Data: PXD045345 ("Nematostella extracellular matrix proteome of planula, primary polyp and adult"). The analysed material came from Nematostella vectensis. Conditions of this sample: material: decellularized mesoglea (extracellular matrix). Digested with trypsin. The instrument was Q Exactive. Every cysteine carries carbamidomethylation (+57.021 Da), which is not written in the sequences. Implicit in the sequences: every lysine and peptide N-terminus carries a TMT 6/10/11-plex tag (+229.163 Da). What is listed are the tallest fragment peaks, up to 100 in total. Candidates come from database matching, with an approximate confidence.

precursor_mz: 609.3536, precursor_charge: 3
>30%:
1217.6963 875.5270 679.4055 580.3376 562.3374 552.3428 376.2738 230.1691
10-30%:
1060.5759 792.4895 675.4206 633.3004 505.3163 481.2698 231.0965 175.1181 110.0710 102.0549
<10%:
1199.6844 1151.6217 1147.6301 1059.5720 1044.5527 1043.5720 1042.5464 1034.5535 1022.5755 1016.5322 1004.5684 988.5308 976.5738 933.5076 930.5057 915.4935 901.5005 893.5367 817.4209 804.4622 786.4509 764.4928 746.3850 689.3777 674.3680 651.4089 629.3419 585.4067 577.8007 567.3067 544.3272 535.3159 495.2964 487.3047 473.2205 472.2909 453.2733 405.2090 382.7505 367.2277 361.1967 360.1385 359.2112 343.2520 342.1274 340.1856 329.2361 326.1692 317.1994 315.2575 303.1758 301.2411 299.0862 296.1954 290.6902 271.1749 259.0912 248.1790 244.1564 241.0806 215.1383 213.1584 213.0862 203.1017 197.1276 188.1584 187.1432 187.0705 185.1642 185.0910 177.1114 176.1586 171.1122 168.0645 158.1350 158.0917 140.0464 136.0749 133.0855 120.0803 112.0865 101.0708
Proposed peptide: HNVVITEELGEK - 99%
Molecular formula: C75[13C]8H138N18[15N]2O25 | Calculated mass: 1825.0351 Da | Bonds covered: 11 of 11 | Protein's organism: Nematostella vectensis | Residues the ladder does not order: none
Fragment ions:
mz,ion
102.0549,imm(E)
110.0710,imm(H)
171.1122,internal LG
185.1642,internal VI-CO
187.0705,internal GE
187.1432,internal IT-CO
197.1276,internal IT-H2O
203.1017,internal TE-CO
213.0862,internal TE-H2O
213.1584,internal VI
215.1383,internal IT
230.1691,intact tag
231.0965,internal TE
241.0806,internal EE-H2O
244.1564,y2-H2O++
259.0912,internal EE
342.1274,internal TEE-H2O
360.1385,internal TEE
367.2277,b1
376.2738,y1
453.2733,a2
473.2205,internal ITEE
481.2698,b2
487.3047,y2-H2O
505.3163,y2
544.3272,y3-H2O
552.3428,a3
562.3374,y3
567.3067,b8-H2O++
580.3376,b3
651.4089,a4
675.4206,y4
679.4055,b4
764.4928,a5
786.4509,y5-H2O
792.4895,b5
804.4622,y5
875.5270,b6-H2O
893.5367,b6
915.4935,y6-H2O
933.5076,y6
1004.5684,b7-H2O
1016.5322,y7-H2O
1022.5755,b7
1034.5535,y7
1147.6301,y8
1151.6217,b8